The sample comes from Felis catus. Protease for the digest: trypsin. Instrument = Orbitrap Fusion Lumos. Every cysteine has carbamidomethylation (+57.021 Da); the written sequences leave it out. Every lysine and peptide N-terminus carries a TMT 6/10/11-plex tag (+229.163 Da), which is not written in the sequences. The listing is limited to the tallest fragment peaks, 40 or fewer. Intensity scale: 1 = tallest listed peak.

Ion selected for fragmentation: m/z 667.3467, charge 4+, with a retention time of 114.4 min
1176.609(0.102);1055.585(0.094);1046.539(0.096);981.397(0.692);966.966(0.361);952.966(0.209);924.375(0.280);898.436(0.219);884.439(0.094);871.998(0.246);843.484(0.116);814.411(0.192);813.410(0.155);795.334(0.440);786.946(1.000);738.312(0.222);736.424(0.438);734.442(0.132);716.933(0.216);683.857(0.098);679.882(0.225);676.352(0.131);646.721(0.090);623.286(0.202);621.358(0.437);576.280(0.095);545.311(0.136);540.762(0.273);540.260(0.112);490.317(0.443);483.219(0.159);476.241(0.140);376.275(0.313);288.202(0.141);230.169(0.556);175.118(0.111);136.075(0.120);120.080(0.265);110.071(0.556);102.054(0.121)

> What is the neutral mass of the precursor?
Taking the proton mass 1.00728 off the m/z and then multiplying by 4 gives 2665.358 Da.

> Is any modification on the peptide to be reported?
Yes, list deamidation on N4.

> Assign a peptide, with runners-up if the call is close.
YDDN[Deamidated]GEGITLFRPSHLMNK
Posterior probability: 99%

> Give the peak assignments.
102.054 (immonium E); 110.071 (immonium H); 120.080 (immonium F); 136.075 (immonium Y); 230.169 (intact tag); 376.275 (y1); 490.317 (y2); 621.358 (y3); 623.286 (b3); 679.882 (y9^2+); 734.442 (y4); 736.424 (y10^2+); 738.312 (b4); 786.946 (y11^2+); 795.334 (b5); 843.484 (y12^2+); 871.998 (y13^2+); 898.436 (b14^2+); 924.375 (b6); 966.966 (b15^2+); 981.397 (b7); 1055.585 (y7)

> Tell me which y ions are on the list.
y1, y2, y3, y4, y7, y9, y10, y11, y12 and y13.

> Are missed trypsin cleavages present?
No, none.

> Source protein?
Protein disulfide-isomerase (PDIA3, A0ABI8ACP4), residues 196 to 214.